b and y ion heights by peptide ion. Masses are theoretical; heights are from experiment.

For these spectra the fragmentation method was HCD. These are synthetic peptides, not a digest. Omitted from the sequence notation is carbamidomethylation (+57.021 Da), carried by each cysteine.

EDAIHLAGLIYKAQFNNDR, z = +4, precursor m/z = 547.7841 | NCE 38
175.1190	34	y1
245.0768	2	b2
290.1459	6	y2
316.1139	1	b3
404.1888	12	y3
496.7491	28	y8++
518.2318	22	y4
566.2569	4	b5
578.2807	18	y9++
634.8228	3	y10++
665.3002	35	y5
679.3409	2	b6
719.8755	1	y12++
755.3940	3	y13++
793.3588	34	y6
807.3995	2	b8
811.9361	1	y14++
864.3959	100	y7
992.4908	24	y8
1155.5542	13	y9
1268.6382	1	y10

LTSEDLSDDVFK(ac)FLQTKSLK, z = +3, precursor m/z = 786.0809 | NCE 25
147.1128	2	y1
215.1390	28	b2
347.2289	2	y3
431.2137	2	b4
546.2406	4	b5
576.3715	2	y5
641.3819	2	y10++
659.3246	2	b6
690.9161	2	y11++
704.4301	2	y6
805.9431	6	y13++
817.5142	3	y7
849.4590	31	y14++
906.0011	17	y15++
963.5146	32	y16++
1028.0359	16	y17++
1071.5519	100	y18++
1122.0757	18	y19++
1134.6881	3	y9
1281.7566	3	y10

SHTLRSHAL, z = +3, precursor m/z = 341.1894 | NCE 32
132.1019	45	y1
203.1390	16	y2
225.0982	100	b2
298.1692	32	b5++
326.1459	12	b3
341.6852	6	b6++
399.2350	7	y7++
410.2146	11	b7++
583.3311	9	y5
595.3311	41	b5
682.3631	11	b6
797.4628	7	y7

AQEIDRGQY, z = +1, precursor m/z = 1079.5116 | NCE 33
200.1030	20	b2
329.1456	56	b3
442.2296	15	b4
523.2623	100	y4
557.2566	6	b5
713.3577	37	b6
751.3734	34	y6
770.3792	16	b7
898.4377	17	b8

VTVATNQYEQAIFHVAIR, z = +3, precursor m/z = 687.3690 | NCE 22
175.1190	3	y1
201.1234	21	b2
300.1918	6	b3
371.2289	8	b4
592.3328	5	y10++
595.3674	3	y5
673.8644	15	y11++
737.8937	12	y12++
742.4359	6	y6
794.9152	32	y13++
845.4390	70	y14++
855.5200	3	y7
880.9576	100	y15++
930.4918	91	y16++
981.0156	20	y17++

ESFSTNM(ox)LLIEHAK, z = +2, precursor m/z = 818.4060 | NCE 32
147.1128	24	y1
217.0819	32	b2
218.1499	34	y2
355.2088	77	y3
364.1503	11	b3
484.2514	100	y4
593.3184	11	y10++
597.3355	86	y5
636.8345	16	y11++
710.4196	83	y6
823.5036	47	y7
970.5390	23	y8
1084.5819	48	y9
1185.6296	40	y10
1272.6616	34	y11
1419.7301	8	y12

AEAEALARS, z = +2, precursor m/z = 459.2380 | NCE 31
201.0870	63	b2
272.1241	16	b3
333.1881	11	y3
446.2722	19	y4
517.3093	50	y5
646.3519	43	y6
717.3890	100	y7
846.4316	6	y8

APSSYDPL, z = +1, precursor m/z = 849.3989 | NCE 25
169.0972	3	b2
229.1547	14	y2
256.1292	3	b3
343.1612	4	b4
344.1816	6	y3
506.2245	12	b5
594.2770	1	y5
621.2515	100	b6
718.3043	2	b7
778.3618	5	y7

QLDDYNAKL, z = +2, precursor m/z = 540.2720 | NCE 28
132.1019	25	y1
242.1499	17	b2
260.1969	53	y2
331.2340	28	y3
419.7007	6	y7++
445.2769	42	y4
474.7247	25	b8++
608.3402	53	y5
723.3672	36	y6
838.3941	100	y7
951.4782	14	y8

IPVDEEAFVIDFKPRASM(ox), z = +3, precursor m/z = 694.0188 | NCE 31
166.0532	4	y1
211.1441	33	b2
310.2125	5	b3
353.1892	5	y6++
425.2395	7	b4
426.7234	28	y7++
484.2369	12	y8++
540.7789	18	y9++
554.2820	4	b5
577.2762	100	y5
590.3132	12	y10++
663.8474	11	y11++
683.3246	4	b6
699.3659	18	y12++
705.3712	25	y6
754.3618	12	b7
763.8872	16	y13++
828.4085	16	y14++
852.4396	33	y7
885.9220	91	y15++
901.4302	18	b8
935.4562	51	y16++
967.4666	47	y8
983.9826	26	y17++
1000.4986	12	b9
1080.5507	33	y9
1179.6190	11	y10
1228.6096	4	b11
1326.6875	5	y11
1397.7246	4	y12

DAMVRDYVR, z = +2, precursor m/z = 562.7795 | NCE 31
175.1190	29	y1
187.0713	7	b2
274.1874	2	y2
318.1118	9	b3
404.2272	2	y6++
417.1802	1	b4
437.2507	30	y3
469.7475	3	y7++
505.2660	100	y8++
552.2776	9	y4
573.2814	7	b5
688.3083	25	b6
851.3716	10	b7
950.4400	14	b8